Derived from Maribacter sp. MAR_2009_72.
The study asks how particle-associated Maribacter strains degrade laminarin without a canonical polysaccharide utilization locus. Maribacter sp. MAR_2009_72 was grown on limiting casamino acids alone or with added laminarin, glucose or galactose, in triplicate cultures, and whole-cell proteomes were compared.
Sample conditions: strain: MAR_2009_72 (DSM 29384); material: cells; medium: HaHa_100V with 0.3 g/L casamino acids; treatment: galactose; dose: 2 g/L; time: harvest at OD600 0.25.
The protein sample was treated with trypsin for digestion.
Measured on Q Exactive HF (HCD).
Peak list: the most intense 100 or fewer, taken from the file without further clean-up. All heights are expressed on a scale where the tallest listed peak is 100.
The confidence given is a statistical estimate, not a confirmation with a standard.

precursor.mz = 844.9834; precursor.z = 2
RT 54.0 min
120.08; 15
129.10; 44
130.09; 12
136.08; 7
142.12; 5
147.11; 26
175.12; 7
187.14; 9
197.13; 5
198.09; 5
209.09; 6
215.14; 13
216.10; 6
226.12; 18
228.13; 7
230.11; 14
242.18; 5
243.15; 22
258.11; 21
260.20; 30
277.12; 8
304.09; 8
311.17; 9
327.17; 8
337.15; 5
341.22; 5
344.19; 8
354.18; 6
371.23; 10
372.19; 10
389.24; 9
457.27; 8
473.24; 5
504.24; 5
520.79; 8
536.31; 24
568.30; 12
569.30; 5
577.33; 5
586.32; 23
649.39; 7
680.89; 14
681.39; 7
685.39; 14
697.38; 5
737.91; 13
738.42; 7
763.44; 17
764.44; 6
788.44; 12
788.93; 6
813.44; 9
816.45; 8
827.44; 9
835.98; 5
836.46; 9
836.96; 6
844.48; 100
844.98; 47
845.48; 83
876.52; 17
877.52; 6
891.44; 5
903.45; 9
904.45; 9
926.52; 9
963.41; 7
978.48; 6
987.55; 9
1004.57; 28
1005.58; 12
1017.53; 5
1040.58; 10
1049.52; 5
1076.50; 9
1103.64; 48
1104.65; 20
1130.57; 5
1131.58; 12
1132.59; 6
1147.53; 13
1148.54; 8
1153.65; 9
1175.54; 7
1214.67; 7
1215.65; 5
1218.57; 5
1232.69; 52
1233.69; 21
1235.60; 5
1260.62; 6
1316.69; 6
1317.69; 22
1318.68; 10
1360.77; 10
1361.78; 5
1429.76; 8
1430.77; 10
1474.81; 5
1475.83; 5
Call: ITNKEVQINIFEIK, confident, 99%
Modified residues: none
Molecular formula: C77H129N19O23
Precursor error: +0.8 ppm
Bonds covered: 13 of 13
Protein match: Small ribosomal subunit protein uS3 (rpsC, A0A1H4N9W7)
Residues: 93-106
Neutral mass: 1687.952 Da
Residues the ladder does not order: none
Fragment annotation:
147.11	y1
260.20	y2
389.24	y3
536.31	y4
649.39	y5
763.44	y6
876.52	y7
1004.57	y8
1103.64	y9
1232.69	y10
1360.77	y11
680.89	y11²⁺
1474.81	y12
737.91	y12²⁺
788.44	y13²⁺
215.14	b2
457.27	b4
586.32	b5
685.39	b6
813.44	b7
926.52	b8
1040.58	b9
520.79	b9²⁺
1153.65	b10
577.33	b10²⁺
1429.76	b12
129.10	y1-H2O
130.09	y1-NH3
242.18	y2-H2O
371.23	y3-H2O
987.55	y8-NH3
1214.67	y10-H2O
1215.65	y10-NH3
197.13	b2-H2O
311.17	b3-H2O
568.30	b5-H2O
569.30	b5-NH3
187.14	a2
835.98	precursor-H2O²⁺
836.46	precursor-NH3²⁺
844.98	precursor²⁺
198.09	internal TN-H2O
216.10	internal TN
228.13	internal VQ
243.15	internal NK
277.12	internal FE
341.22	internal VQI
344.19	internal TNK
354.18	internal NKE-H2O
372.19	internal NKE
473.24	internal TNKE
504.24	internal NIFE
120.08	immonium F
738.42	y12²⁺ M+1
764.44	y6 M+1
788.93	y13²⁺ M+1
836.96	precursor-NH3²⁺ M+1
845.48	precursor²⁺ M+1
877.52	y7 M+1
1005.58	y8 M+1
1104.65	y9 M+1
1233.69	y10 M+1
1361.78	y11 M+1
1430.77	b12 M+1
1475.83	y12 M+1